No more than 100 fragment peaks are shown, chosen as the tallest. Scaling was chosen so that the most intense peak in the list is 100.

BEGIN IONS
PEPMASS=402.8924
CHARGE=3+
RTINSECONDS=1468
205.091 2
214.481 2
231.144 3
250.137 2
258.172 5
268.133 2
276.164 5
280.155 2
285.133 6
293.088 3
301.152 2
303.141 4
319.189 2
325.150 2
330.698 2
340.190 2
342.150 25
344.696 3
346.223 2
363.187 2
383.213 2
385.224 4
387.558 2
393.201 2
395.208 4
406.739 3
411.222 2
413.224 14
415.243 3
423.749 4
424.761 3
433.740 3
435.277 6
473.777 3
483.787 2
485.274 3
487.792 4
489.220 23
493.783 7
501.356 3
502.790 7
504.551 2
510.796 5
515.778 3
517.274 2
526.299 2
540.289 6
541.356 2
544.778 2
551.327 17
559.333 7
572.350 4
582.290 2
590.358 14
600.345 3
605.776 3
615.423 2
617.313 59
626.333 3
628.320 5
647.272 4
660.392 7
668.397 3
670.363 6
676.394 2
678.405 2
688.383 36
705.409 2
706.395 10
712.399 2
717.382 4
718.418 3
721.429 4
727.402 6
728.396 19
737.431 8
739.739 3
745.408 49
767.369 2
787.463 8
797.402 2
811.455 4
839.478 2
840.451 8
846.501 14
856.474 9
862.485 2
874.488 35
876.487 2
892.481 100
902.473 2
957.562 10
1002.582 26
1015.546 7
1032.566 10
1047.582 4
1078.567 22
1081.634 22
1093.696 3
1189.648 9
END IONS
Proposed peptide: KSVFKKFHW 99%
Modifications: none; Calculated mass: 1205.6709 Da; Error: -12.9 ppm; Bond coverage: 7 of 8; From protein: SWI/SNF-related matrix-associated actin-dependent regulator of chromatin subfamily A member 1 (SMARCA1, P28370); Taxon: Homo sapiens; Order not shown by the fragments: S2-V3
Annotated peaks:
892.48  y6
617.31  y4
745.41  y5
1002.58  b8
342.15  y2
489.22  y3
1078.57  y8
728.40  y5-NH3
551.33  int FKKF
413.22  int KFH
590.36  b5
285.13  int FH
276.16  int FK
572.35  b5-H2O
424.76  b7-NH3^2
205.09  y1

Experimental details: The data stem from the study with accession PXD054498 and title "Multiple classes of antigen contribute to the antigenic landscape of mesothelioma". The sample under study is from Homo sapiens. Sample details: material: pleural effusion cells; clinical group: epithelioid malignant pleural mesothelioma; extract: HLA class I peptides (W6/32 immunoprecipitation). Protease: none. For these measurements the instrument was Bruker Daltonics timsTOF series.